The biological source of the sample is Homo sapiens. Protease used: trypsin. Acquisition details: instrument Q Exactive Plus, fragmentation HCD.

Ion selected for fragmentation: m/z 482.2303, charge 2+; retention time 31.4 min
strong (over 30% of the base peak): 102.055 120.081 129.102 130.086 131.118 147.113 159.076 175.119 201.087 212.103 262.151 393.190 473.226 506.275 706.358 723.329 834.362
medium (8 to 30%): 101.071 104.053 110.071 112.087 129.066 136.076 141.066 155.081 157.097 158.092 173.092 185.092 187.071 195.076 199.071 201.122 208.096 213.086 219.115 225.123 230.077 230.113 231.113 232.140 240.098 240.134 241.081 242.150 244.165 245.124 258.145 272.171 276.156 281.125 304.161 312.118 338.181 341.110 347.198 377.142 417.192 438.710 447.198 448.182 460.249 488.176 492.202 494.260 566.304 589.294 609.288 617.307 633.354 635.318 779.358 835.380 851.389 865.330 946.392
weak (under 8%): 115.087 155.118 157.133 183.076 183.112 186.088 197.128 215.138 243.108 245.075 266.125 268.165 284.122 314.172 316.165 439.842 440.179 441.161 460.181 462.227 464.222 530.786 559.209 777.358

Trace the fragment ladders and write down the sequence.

The neutral mass is 962.446 Da for the 2+ precursor at m/z 482.2303.

We read the y series from the C-terminus, starting from water plus a proton (19.018):
y1 175.119: +156.101 = R
y2 262.151: +87.032 = S
y3 393.190: +131.039 = M
y4 506.275: +113.085 = L/I
y5 635.318: +129.043 = E
y6 706.358: +71.040 = A
Whole peptide (MH+) minus the last y ion: 257.10 = perhaps C(+57.02) + P, or E + Q (order unknown)

These singly charged ions give only part of the sequence: [257.10 Da]AELMSR. L stands for leucine or isoleucine, which have the same mass.

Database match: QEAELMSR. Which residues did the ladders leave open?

257.10 = QE (calculated 257.101)
The whole peptide comes to 962.449 Da, against 962.446 measured.

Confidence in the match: 99%
Matched peaks:
- 175.119: y(1)
- 262.151: y(2)
- 393.190: y(3)
- 506.275: y(4)
- 635.318: y(5)
- 706.358: y(6)
- 158.092: y(1)-NH3
- 245.124: y(2)-NH3
- 617.307: y(5)-H2O
- 240.098: b(2)-H2O
- 241.081: b(2)-NH3
- 312.118: b(3)-NH3
- 440.179: b(4)-H2O
- 441.161: b(4)-NH3
- 101.071: a(1)
- 230.113: a(2)
- 473.226: precursor-H2O^2
- 314.172: int AEL
- 102.055: Imm-E
- 104.053: Imm-M
- 112.087: Imm-R-NH3